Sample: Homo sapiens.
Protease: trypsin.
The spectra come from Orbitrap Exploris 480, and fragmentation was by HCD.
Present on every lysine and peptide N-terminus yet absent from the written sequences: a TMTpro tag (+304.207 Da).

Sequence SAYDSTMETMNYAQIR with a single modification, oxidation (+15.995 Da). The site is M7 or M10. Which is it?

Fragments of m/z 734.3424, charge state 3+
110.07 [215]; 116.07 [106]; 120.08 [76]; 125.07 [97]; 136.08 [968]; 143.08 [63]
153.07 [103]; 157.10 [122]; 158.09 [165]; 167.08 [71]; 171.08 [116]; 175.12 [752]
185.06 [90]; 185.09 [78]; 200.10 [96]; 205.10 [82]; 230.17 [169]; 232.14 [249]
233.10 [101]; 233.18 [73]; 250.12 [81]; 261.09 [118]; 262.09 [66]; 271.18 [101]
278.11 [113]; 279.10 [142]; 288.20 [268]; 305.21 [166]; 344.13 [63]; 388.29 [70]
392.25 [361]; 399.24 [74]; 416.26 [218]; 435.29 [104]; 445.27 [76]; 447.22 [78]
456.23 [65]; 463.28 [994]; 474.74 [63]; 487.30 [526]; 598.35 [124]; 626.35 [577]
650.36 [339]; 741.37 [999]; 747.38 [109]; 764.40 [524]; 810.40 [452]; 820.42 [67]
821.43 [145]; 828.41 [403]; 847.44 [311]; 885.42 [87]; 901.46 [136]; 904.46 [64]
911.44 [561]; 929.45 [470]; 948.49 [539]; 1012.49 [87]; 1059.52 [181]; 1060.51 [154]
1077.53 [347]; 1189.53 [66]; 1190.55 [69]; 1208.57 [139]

M10 accounts for y7++ at 456.23, y8 at 1012.49 and b8 at 1189.53, which M7 cannot do. The position is M10, as in SAYDSTMETM(ox)NYAQIR.

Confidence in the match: 99%
Fragment matches: [(175.12, "y1 +R"), (288.20, "y2 +I"), (416.26, "y3 +Q"), (487.30, "y4 +A"), (650.36, "y5 +Y"), (764.40, "y6 +N"), (911.44, "y7 +M(ox)"), (456.23, "y7++"), (1012.49, "y8 +T"), (392.25, "b1 +S"), (463.28, "b2 +A"), (626.35, "b3 +Y"), (741.37, "b4 +D"), (828.41, "b5 +S"), (929.45, "b6 +T"), (1189.53, "b8 +ME"), (158.09, "y1-NH3"), (271.18, "y2-NH3"), (399.24, "y3-NH3"), (747.38, "y6-NH3"), (847.44, "y7-CH4SO"), (948.49, "y8-CH4SO"), (1077.53, "y9-CH4SO"), (1208.57, "y10-CH4SO"), (445.27, "b2-H2O"), (810.40, "b5-H2O"), (435.29, "a2"), (598.35, "a3"), (901.46, "a6"), (200.10, "int. AQ"), (205.10, "int. TM-CO"), (233.10, "int. TM"), (250.12, "int. NY-CO"), (261.09, "int. ME"), (262.09, "int. M(ox)N"), (278.11, "int. NY"), (279.10, "int. YD"), (136.08, "imm. Y"), (305.21, "intact tag")]